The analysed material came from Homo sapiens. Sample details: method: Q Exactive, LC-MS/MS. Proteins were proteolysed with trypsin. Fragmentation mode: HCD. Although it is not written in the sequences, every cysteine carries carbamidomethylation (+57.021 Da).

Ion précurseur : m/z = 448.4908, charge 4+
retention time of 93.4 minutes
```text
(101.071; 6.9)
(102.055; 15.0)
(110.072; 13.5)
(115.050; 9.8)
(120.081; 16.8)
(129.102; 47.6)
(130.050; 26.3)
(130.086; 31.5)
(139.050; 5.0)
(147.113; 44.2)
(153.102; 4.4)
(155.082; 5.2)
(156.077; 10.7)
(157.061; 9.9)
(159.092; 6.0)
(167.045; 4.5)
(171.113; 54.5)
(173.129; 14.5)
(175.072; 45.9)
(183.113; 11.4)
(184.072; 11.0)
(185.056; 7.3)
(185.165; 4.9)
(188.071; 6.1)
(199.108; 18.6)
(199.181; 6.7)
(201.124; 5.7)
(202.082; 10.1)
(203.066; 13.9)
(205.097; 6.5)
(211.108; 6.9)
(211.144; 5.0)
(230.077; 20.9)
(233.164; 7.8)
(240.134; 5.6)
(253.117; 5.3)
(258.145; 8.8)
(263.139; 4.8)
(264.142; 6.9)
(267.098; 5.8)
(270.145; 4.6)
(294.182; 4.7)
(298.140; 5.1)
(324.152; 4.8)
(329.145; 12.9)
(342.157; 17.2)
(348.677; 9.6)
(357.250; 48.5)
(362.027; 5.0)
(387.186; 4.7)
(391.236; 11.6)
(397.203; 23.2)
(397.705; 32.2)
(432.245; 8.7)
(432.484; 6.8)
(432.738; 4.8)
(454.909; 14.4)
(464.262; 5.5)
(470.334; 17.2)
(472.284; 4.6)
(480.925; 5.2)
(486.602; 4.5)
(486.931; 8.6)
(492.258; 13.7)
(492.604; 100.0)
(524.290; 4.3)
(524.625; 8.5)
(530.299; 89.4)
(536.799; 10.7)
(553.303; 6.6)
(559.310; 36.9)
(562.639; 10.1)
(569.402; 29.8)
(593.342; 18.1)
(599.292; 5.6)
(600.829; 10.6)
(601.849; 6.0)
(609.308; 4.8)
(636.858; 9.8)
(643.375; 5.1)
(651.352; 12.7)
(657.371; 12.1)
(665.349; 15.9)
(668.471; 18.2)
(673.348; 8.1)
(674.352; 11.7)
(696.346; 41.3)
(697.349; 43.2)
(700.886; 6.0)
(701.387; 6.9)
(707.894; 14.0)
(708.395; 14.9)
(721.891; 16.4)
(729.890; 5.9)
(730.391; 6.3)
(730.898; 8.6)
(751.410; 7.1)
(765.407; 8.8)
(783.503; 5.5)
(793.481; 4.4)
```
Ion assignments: y1 +K 147.113 | y10³⁺ 454.909 | y11³⁺ +L 492.604 | y12³⁺ +L 530.299 | y13³⁺ +S 559.310 | b2 +DS 203.066 | y1-H2O 129.102 | y1-NH3 130.086 | y2-H2O 258.145 | y3-NH3 387.186 | y10-NH3²⁺ 673.348 | y11-NH3²⁺ 729.890 | b2-H2O 185.056 | b3-H2O 298.140 | a2 175.072 | Imm-Q 101.071 | Imm-E 102.055 | Imm-F 120.081 | y11-NH3²⁺ iso1 730.391 | y11-NH3²⁺ iso2 730.898
Proposed peptide: DSLLQRERFIEQEK (90%)
PTMs: none; Calculated monoisotopic mass: 1789.9323 Da; Intensity explained: 36%; Bonds covered: 5 of 13; Organism: Homo sapiens; Measured neutral mass: 1789.934 Da